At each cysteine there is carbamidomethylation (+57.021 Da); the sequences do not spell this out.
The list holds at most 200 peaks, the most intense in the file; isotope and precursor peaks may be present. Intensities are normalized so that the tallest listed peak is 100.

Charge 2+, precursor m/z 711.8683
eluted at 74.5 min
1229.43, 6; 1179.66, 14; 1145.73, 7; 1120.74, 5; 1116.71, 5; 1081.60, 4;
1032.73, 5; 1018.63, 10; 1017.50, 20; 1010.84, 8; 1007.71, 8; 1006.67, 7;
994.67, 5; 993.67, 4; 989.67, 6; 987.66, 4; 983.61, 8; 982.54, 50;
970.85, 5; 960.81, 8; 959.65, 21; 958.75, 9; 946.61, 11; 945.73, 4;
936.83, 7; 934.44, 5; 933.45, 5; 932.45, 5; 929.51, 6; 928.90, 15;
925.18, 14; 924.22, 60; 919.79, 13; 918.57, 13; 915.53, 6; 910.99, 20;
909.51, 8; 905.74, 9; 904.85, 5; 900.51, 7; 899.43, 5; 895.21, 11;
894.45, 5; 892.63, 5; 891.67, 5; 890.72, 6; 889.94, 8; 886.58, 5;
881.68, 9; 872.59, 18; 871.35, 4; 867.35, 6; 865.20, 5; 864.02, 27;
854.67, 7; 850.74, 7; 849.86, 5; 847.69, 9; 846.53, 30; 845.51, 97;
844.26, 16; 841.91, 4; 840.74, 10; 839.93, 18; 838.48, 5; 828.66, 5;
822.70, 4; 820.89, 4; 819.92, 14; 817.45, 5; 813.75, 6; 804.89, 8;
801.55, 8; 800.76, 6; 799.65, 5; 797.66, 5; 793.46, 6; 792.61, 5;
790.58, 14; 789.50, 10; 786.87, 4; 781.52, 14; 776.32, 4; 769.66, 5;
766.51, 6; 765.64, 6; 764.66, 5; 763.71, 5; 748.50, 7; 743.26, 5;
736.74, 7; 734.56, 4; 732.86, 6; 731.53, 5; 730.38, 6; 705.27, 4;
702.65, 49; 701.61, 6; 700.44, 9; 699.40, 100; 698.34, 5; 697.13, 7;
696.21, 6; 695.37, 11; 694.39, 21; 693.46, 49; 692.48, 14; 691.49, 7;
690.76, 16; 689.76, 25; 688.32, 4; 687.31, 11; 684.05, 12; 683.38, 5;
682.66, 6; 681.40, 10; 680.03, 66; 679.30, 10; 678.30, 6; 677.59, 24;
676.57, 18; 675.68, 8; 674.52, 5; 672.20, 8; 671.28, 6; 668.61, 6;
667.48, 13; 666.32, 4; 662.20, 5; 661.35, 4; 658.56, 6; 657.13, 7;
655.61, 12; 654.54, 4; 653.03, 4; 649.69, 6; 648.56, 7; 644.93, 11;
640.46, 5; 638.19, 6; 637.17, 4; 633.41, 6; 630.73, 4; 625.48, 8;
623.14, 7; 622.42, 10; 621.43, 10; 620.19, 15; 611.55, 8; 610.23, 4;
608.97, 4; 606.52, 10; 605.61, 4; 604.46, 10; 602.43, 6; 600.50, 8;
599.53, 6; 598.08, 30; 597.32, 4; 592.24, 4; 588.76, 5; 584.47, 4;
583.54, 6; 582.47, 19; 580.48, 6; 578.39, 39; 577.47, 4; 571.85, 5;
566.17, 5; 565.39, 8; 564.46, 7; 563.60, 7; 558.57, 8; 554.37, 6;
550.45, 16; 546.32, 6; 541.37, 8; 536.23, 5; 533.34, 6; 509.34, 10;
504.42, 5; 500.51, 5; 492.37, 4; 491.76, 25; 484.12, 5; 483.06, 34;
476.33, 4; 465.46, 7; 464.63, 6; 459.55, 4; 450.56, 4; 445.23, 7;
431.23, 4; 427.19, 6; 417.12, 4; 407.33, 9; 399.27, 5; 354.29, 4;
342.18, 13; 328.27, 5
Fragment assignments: y_4 at 504.42; y_5 +E at 633.41; y_7 +PD at 845.51; y_8 +H at 982.54; y_8(2+) at 491.76; y_9 +V at 1081.60; y_10(2+) +L at 598.08; y_11(2+) +D at 655.61; b_3 +IDL at 342.18; b_5 +VH at 578.39; b_7 +PD at 790.58; b_10 +ELM[Oxidation] at 1179.66; a_5 at 550.45; precursor-H2O(2+) at 702.65; y_7 13C at 846.53; y_8 13C at 983.61
Interpretation: IDLVHPDELM[Oxidation]PK (99%)
Monoisotopic mass: 1421.7225 Da | Precursor mass error: -0.3 ppm | Share of listed intensity explained: 20% | Bond coverage: 8 of 11 | Protein match: GTPase Era (era, A6QHB0) | Neutral mass: 1421.722 Da

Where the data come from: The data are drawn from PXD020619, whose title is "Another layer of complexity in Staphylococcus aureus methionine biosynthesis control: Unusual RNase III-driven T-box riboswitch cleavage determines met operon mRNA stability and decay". Source species: Staphylococcus aureus subsp. aureus str. Newman. Sample conditions: strain: Newman; material: cells; medium: chemically defined medium without methionine; treatment: methionine addition after methionine deprivation; dose: 10 mM methionine; time: 60 min after methionine addition; method: Orbitrap Elite, label-free. Cleavage enzyme: trypsin. Peptides were fragmented with CID. Low-resolution MS/MS; allow 0.5 m/z on fragment masses.